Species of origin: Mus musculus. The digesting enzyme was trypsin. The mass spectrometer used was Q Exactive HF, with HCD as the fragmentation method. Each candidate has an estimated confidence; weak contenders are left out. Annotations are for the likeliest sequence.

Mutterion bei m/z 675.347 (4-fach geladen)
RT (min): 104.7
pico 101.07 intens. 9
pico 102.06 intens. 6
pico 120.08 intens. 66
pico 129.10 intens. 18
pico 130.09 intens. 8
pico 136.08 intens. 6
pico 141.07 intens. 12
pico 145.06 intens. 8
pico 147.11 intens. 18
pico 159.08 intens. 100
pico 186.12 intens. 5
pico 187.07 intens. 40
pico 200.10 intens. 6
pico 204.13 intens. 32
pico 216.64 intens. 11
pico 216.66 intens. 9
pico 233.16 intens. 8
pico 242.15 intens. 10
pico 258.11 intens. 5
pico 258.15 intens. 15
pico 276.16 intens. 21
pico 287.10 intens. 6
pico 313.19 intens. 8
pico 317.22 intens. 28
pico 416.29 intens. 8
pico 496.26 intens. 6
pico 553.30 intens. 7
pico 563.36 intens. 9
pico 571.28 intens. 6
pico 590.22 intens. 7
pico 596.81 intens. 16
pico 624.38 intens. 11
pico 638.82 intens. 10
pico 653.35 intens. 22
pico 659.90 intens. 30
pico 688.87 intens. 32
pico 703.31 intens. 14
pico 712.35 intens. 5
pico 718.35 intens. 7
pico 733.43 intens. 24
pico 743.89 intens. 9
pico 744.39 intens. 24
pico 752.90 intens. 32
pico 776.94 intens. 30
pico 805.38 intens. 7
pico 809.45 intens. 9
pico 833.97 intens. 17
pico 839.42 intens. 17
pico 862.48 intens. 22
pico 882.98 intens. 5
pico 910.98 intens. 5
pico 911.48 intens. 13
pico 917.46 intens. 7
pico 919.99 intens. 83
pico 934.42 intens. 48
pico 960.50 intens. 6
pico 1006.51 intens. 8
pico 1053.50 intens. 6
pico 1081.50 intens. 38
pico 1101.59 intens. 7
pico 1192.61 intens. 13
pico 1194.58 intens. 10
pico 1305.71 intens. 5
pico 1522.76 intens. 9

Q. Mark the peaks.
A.
  101.07 imm(Q)
  102.06 imm(E)
  120.08 imm(F)
  129.10 y_1-H2O
  130.09 y_1-NH3
  145.06 a_2
  147.11 y_1
  258.15 y_2-H2O
  276.16 y_2
  313.19 int. IQA
  553.30 y_10²⁺
  571.28 b_5
  596.81 y_11²⁺
  653.35 y_12²⁺
  688.87 y_13²⁺
  718.35 b_6
  743.89 y_14-H2O²⁺
  744.39 y_14-NH3²⁺
  752.90 y_14²⁺
  805.38 b_7
  809.45 y_15²⁺
  882.98 y_16²⁺
  934.42 b_8
  1006.51 y_9
  1053.50 a_9
  1081.50 b_9
  1192.61 y_11
  1194.58 b_10
  1305.71 y_12

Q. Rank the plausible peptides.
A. DGRIEFSEFIQALSVTSRGTLDEK (firm)

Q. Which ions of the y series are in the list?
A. y1, y2, y9, y10, y11, y12, y13, y14, y15 and y16.

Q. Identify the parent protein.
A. Neuronal calcium sensor 1 (Ncs1, Q8BNY6), residues 77 to 100.

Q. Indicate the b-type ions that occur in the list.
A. b5, b6, b7, b8, b9 and b10.